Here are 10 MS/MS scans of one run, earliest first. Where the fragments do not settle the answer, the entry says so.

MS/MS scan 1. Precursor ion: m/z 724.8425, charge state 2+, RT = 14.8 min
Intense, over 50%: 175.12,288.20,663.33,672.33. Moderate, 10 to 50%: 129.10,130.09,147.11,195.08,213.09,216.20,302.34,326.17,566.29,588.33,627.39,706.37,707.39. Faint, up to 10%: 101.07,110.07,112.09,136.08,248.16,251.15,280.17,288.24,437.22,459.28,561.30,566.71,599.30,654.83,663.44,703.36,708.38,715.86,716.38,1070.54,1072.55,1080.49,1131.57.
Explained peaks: nothing assigned
Sequence: no reliable match

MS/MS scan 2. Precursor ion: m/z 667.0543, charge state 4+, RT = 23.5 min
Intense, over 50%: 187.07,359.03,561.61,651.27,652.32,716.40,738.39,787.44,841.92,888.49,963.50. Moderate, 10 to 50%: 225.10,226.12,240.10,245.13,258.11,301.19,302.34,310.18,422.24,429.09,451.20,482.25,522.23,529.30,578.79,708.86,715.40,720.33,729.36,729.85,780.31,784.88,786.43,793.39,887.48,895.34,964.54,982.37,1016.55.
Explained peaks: nothing assigned
Sequence: no confident match
Some peaks fit a peptide that may have been co-isolated: GEEQTASVIDGPK/2 at m/z 665.82, with 187.07 = b2, 301.19 = y3, 529.30 = y5, 715.40 = y7, 786.43 = y8, 887.48 = y9

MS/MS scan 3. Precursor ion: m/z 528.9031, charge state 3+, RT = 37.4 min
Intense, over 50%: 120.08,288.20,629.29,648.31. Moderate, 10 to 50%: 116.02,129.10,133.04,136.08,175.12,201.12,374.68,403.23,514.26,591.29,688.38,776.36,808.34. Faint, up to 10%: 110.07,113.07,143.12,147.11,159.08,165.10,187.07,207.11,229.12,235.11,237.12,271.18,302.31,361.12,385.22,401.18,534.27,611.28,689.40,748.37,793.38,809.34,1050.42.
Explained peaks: nothing assigned
Sequence: no confident match

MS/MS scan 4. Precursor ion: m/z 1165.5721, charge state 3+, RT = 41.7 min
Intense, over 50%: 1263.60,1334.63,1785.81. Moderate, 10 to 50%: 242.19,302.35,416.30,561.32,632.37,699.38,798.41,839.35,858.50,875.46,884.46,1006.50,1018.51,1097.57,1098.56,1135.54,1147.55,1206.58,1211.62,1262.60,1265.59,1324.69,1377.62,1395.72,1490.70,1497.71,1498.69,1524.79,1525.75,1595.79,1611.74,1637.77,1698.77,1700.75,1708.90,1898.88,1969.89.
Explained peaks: nothing assigned
Sequence: no peptide assigned

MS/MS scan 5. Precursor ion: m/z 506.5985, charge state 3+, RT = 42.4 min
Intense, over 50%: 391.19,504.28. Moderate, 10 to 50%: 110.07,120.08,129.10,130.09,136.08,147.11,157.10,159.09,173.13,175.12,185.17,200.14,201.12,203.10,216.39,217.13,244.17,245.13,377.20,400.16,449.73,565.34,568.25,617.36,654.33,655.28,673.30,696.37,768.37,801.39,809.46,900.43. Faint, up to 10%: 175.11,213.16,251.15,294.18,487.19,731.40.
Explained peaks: 175.12 = y1, 391.19 = y3, 504.28 = y4, 617.36 = y5, 731.40 = y6, 400.16 = b3, 487.19 = b4, 673.30 = b6, 900.43 = b8, 568.25 = b5-H2O, 655.28 = b6-H2O, 768.37 = b7-H2O, 173.13 = int(SL-CO), 201.12 = int(SL), 110.07 = imm(H), 120.08 = imm(F)
Sequence: DFHSVSLNLLSER isolated at M+1 (highly likely)

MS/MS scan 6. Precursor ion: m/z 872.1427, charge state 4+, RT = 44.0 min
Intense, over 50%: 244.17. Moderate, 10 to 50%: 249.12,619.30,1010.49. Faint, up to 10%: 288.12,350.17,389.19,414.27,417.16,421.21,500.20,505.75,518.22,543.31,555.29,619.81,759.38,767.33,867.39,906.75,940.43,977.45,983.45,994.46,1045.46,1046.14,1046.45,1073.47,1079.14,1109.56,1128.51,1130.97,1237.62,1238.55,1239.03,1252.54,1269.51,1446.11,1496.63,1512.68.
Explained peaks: nothing assigned
Sequence: no peptide assigned

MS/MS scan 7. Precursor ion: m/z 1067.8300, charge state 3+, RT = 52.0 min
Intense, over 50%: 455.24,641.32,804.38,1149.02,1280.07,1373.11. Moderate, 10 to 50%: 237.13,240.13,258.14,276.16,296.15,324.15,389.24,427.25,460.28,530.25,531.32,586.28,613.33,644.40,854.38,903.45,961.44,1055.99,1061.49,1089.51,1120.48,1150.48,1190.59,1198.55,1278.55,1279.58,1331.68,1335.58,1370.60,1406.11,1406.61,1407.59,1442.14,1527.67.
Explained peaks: nothing assigned
Sequence: no confident match

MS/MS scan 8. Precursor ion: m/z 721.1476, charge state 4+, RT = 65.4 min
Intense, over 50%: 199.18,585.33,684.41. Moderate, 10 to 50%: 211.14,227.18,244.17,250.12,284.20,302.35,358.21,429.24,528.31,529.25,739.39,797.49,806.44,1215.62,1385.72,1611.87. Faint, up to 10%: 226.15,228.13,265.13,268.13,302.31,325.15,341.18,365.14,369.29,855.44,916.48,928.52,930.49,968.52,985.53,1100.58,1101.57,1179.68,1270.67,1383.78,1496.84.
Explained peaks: 244.17 = y2, 358.21 = y3, 429.24 = y4, 528.31 = y5, 585.33 = y6, 684.41 = y7, 797.49 = y8, 928.52 = y9, 985.53 = y10, 1270.67 = y13, 1385.72 = y14, 227.18 = b2, 284.20 = b3, 1179.68 = b11, 1383.78 = b13, 1496.84 = b14, 1611.87 = b15, 806.44 = b15++, 226.15 = y2-H2O, 341.18 = y3-NH3, 968.52 = y10-NH3, 199.18 = a2, 228.13 = int(IN)
Sequence: IIGINTALFHVFGIDPSTGMLVGVANPK (almost certain)
Precursor error: +1.4 ppm
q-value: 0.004

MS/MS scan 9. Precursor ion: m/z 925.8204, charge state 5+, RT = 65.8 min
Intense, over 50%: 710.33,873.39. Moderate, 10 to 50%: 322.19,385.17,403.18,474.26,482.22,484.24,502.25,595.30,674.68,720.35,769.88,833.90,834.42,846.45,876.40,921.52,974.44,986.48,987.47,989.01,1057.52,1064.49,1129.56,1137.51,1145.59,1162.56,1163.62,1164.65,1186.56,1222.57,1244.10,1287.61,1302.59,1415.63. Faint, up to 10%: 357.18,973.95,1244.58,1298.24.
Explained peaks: nothing assigned
Sequence: no reliable match

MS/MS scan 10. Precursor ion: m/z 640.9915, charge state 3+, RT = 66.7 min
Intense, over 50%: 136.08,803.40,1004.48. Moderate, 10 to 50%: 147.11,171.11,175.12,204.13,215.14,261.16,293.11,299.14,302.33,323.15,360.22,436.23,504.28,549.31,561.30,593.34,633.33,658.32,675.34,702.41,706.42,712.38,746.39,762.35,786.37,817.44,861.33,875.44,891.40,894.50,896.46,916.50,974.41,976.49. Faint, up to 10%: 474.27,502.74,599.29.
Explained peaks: nothing assigned
Sequence: not identified
Some peaks fit a peptide that may have been co-isolated: LGGHAIYYELGANSNVGGK/3 at m/z 640.66, with 147.11 = y1, 171.11 = b2, 204.13 = y2, 261.16 = y3, 360.22 = y4, 436.23 = b5, 549.31 = b6, 561.30 = y6, 675.34 = y7, 712.38 = b7, 803.40 = y9, 875.44 = b8, 1004.48 = b9

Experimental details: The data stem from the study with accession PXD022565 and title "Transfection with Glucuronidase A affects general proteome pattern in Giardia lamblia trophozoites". The analysed material came from Giardia duodenalis assemblage B. The study tests how stable transfection with a plasmid expressing a foreign gene (E. coli glucuronidase A, GusA, with a puromycin resistance marker) changes the whole proteome of Giardia lamblia WBC6 trophozoites. Untransfected and GusA-transfected trophozoites were compared by label-free shotgun proteomics with three biological replicates each and three repeat injections. The sample: strain: WBC6; material: trophozoites; genotype: wild type (untransfected); medium: modified TYI-S-33. Digestion enzyme: trypsin. The mass spectrometer used was Q Exactive HF, with HCD as the fragmentation method.